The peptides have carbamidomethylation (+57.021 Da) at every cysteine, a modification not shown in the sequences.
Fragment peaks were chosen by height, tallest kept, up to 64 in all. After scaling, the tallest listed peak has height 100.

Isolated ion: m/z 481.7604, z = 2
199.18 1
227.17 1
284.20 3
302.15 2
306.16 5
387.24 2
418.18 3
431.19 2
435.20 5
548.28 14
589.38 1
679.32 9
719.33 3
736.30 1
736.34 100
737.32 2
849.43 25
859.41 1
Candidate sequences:
#1 ILGMLEMR	99%
PTMs: none; Molecular formula: C41H75N11O11S2; Precursor error: -2.7 ppm; Share of listed intensity explained: 96%; Bond coverage: 6 of 7; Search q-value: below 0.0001; From protein: N-terminal acetyltransferase B complex subunit MDM20 (MDM20, Q12387); Residues: 529-536; Taxon: Saccharomyces cerevisiae; Measured neutral mass: 961.506 Da; Order taken from the database: M7-R8
Ion assignments:
y2 +MR	306.16
y3 +E	435.20
y4 +L	548.28
y5 +M	679.32
y6 +G	736.34
y7 +L	849.43
b2 +IL	227.17
b3 +G	284.20
y3-NH3	418.18
y6-NH3	719.33
a2	199.18
internal LGM	302.15
internal GMLE	431.19

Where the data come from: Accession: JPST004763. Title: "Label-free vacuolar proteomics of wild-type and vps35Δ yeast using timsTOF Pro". The sample was prepared from Saccharomyces cerevisiae. Conditions of this sample: strain: BY4741; material: isolated vacuoles; genotype: vps35 deletion; time: stationary phase. enzyme=trypsin. The instrument was timsTOF Pro.